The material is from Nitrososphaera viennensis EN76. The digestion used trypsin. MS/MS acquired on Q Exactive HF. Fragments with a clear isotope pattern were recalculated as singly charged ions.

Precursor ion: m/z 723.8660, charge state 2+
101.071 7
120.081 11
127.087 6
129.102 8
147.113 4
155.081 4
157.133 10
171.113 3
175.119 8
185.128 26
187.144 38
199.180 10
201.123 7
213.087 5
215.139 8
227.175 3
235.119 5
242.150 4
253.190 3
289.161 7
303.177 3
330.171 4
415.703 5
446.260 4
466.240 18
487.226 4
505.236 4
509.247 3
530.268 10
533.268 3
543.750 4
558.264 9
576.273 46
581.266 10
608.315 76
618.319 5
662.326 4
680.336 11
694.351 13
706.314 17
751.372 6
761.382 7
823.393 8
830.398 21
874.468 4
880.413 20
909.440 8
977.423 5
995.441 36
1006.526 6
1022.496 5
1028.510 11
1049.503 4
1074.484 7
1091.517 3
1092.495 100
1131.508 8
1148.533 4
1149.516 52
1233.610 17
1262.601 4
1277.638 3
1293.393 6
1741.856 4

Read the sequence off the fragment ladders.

A precursor at m/z 723.8660 with charge 2+ means a neutral mass of 1445.717 Da.

y-ion ladder, read starting at the C-terminus, from H2O plus a proton (19.018):
y1 175.119: +156.101 = R
y? 303.177: +128.058 = a gap that fits Q, or A + G (order open)
y? 466.240: +163.063 = Y
y? 581.266: +115.026 = D
y? 694.351: +113.085 = L/I
y? 823.393: +129.042 = E
y? 880.413: +57.020 = G
y? 995.441: +115.028 = a mass that would fit D
y? 1092.495: +97.054 = P
y? 1149.516: +57.021 = G
y? 1262.601: +113.085 = L/I
From the end of the y ladder to the whole peptide (MH+): 184.12 = a gap that fits A + L/I (order open)

These steps get as far as <gap 184.12>LGP<gap 115.028>GELDY<gap 128.058>R, leaving the gaps open. Mass does not tell L from I, so L stands for either.

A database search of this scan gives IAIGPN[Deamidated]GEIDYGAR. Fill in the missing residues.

184.12 Da is IA, whose residues add up to 184.121.
115.028 Da is N[Deamidated], whose residues add up to 115.027.
128.058 Da is GA, whose residues add up to 128.059.
Whole peptide: calculated 1445.715 Da, measured 1445.717.

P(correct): 0.99
Fragment annotation: int GP-28 at 127.087; int GP at 155.081; a2 at 157.133; int IG at 171.113; y1 at 175.119; b2 at 185.128; int PN[Deamidated] at 213.087; int AIG at 242.150; y3 at 303.177; y4 at 466.240; y5 at 581.266; y6 at 694.351; y7 at 823.393; y8 at 880.413; y9-18 at 977.423; y9 at 995.441; y10-18 at 1074.484; y10 at 1092.495; y11-18 at 1131.508; y11 at 1149.516; y12 at 1262.601